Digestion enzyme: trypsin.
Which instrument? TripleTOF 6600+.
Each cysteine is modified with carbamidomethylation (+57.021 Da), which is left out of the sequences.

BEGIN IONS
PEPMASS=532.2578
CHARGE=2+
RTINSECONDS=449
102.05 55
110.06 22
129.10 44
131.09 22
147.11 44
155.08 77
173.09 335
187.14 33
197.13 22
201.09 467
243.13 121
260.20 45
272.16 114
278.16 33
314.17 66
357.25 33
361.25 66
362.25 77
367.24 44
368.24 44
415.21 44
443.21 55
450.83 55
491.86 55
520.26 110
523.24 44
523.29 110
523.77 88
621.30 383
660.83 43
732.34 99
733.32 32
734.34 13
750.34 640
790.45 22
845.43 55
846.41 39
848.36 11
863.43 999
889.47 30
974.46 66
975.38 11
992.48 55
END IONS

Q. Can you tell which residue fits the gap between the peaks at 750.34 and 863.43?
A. The gap equals 113.09 and corresponds to leucine or isoleucine (L/I), which has a residue mass of 113.08.

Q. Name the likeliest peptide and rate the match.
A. AELETNQMK
Estimated probability: 99%

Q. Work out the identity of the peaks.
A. 102.05 is Imm-E | 129.10 is y(1)-H2O+ | 173.09 is a(2)+ | 201.09 is b(2)+ | 243.13 is internal-EL | 314.17 is b(3)+ | 443.21 is b(4)+ | 520.26 is y(4)+ | 621.30 is y(5)+ | 732.34 is y(6)-H2O+ | 733.32 is y(6)-NH3+ | 750.34 is y(6)+ | 845.43 is y(7)-H2O+ | 846.41 is y(7)-NH3+ | 863.43 is y(7)+ | 974.46 is y(8)-H2O+ | 992.48 is y(8)+